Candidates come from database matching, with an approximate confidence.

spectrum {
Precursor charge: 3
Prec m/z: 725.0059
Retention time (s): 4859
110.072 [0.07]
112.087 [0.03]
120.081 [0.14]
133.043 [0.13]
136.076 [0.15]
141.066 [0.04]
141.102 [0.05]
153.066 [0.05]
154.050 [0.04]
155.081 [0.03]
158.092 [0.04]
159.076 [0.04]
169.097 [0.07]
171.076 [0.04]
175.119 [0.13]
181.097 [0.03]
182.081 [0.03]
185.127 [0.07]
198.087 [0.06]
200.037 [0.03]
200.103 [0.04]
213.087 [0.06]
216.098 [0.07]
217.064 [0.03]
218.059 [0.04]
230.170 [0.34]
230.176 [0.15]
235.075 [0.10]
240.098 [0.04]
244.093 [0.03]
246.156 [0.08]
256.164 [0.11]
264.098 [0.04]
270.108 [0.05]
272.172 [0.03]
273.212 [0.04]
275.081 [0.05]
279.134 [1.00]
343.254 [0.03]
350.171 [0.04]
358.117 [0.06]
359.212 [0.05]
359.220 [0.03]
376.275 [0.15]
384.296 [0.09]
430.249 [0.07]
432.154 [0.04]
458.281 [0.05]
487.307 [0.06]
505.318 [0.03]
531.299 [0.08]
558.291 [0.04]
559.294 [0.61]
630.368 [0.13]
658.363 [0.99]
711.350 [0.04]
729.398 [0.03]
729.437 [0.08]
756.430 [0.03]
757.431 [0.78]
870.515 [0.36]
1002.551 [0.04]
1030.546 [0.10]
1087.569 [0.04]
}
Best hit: [TMT6plex]-EAEVVLC[Carbamidomethyl]GGTESM[Oxidation]SQAPY, 99%
Mods: a TMT 6/10/11-plex tag on the N-terminus, carbamidomethylation on C7 and oxidation on M13 | Elemental formula: C88[13C]4H146N21[15N]O34S2 | Protein match: 3-ketoacyl-CoA thiolase, mitochondrial (ACAA2, P42765) | Residues: 110-127 | Organism: Homo sapiens | Precursor neutral mass: 2171.996 Da | Peptide ends: one end was not made by the enzyme | Stretches of unproven order: G9-Q15
Marked peaks: 133.043 -> Imm-C(cam), 136.076 -> Imm-Y, 141.066 -> internal-GT-H2O, 141.102 -> internal-AP-CO, 159.076 -> internal-GT, 169.097 -> internal-AP, 182.081 -> y1, 198.087 -> internal-SQ-H2O, 200.103 -> internal-QA, 216.098 -> internal-SQ, 217.064 -> internal-SM[Oxidation]-H2O, 218.059 -> internal-C[Carbamidomethyl]G, 230.170 -> cleaved tag, 235.075 -> internal-SM[Oxidation], 275.081 -> internal-C[Carbamidomethyl]GG, 279.134 -> y2, 350.171 -> y3, 359.212 -> b1, 430.249 -> b2, 531.299 -> a3, 559.294 -> b3, 630.368 -> a4, 658.363 -> b4, 729.437 -> a5, 757.431 -> b5, 870.515 -> b6, 1002.551 -> a7, 1030.546 -> b7, 1087.569 -> b8

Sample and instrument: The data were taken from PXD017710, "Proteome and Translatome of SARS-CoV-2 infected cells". The sample derives from Homo sapiens. Digest: trypsin. Fragmentation was carried out by HCD, with Q Exactive HF as the instrument.